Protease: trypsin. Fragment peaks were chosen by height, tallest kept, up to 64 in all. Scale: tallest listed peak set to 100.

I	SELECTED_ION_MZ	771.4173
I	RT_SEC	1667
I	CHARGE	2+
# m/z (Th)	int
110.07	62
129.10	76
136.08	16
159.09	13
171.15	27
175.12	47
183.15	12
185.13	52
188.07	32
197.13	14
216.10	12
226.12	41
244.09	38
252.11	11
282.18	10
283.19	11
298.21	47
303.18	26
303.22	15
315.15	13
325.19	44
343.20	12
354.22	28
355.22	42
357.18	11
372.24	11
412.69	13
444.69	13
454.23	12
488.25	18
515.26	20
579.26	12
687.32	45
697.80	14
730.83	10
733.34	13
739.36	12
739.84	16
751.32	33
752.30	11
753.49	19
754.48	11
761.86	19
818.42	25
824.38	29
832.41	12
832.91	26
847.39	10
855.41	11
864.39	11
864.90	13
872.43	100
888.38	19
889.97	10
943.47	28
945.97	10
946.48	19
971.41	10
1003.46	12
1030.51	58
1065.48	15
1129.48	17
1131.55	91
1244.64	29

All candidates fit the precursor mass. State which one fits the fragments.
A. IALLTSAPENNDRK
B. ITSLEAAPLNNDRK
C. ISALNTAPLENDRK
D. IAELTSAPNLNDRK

A, peptide IALLTSAPENNDRK.

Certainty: 0.99
Matched peaks:
y2: 303.22
y7: 872.43
y8: 943.47
y9: 1030.51
y10: 1131.55
y11: 1244.64
b2: 185.13
b3: 298.21
y1-H2O: 129.10
y4-NH3: 515.26
y7-NH3: 855.41
internal TSAP: 357.18